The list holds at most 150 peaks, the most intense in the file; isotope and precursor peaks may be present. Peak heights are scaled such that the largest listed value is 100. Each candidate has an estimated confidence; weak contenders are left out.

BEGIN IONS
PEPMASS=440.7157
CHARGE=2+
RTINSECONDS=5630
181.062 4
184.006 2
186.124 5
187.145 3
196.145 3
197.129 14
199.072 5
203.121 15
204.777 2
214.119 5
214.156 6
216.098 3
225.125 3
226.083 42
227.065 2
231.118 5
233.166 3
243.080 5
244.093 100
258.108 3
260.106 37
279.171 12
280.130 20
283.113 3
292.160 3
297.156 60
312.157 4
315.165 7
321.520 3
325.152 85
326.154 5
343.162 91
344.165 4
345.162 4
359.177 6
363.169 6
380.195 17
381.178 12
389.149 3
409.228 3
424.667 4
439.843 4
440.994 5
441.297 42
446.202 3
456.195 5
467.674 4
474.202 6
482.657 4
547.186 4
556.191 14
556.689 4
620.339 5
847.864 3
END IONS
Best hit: ENVMQLF
Est. probability: 75%
Competing matches: something else, probability 25%
Neutral mass: 879.417 Da
Peak annotations: 186.124 = internal NV-CO | 203.121 = internal VM-CO | 214.119 = internal NV | 216.098 = a2 | 226.083 = b2-H2O | 227.065 = b2-NH3 | 231.118 = internal VM | 244.093 = b2 | 260.106 = internal MQ | 279.171 = y2 | 315.165 = a3 | 325.152 = b3-H2O | 326.154 = b3-H2O isotope | 343.162 = b3 | 344.165 = b3 isotope | 359.177 = internal VMQ | 456.195 = b4-H2O | 474.202 = b4

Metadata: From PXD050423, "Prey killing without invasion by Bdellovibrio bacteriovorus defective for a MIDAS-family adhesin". The sample: organism: Escherichia coli prey with Bdellovibrio bacteriovorus predator; strain: B. bacteriovorus HD100 Δbd0875 on E. coli S17-1; material: empty bdelloplasts enriched by Percoll gradient; genotype: predator deletion of bd0875 (MIDAS adhesin). Digestion of the proteins employed trypsin. Instrument = Q Exactive; fragmentation = HCD.